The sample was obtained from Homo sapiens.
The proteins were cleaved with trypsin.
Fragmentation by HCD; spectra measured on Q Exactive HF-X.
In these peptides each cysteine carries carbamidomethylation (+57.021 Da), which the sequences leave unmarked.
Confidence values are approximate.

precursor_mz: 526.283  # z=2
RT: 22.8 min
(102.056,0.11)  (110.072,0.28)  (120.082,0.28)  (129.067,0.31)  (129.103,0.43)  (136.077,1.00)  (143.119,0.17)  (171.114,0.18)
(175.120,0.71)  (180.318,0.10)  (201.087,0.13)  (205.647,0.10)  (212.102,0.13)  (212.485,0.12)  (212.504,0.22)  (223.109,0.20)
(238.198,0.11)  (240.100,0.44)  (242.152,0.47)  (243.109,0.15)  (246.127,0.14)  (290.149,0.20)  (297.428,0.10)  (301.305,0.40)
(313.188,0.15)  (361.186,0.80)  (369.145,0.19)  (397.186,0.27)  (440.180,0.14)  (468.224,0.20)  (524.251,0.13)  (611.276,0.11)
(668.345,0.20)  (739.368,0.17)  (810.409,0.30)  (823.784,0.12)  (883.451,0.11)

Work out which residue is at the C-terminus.
S (serine).

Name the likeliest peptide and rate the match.
AGLAASLAGPHS - confident

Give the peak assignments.
110.072	H immonium
129.067	b2
242.152	b3
243.109	y2
313.188	b4
361.186	y8-H2O²⁺
397.186	y4
468.224	y5
668.345	y7
739.368	y8
810.409	y9

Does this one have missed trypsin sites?
No missed cleavages.

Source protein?
Extracellular superoxide dismutase [Cu-Zn] (SOD3, P08294), residues 161 to 172.

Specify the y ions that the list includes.
y2, y4, y5, y7, y8 and y9.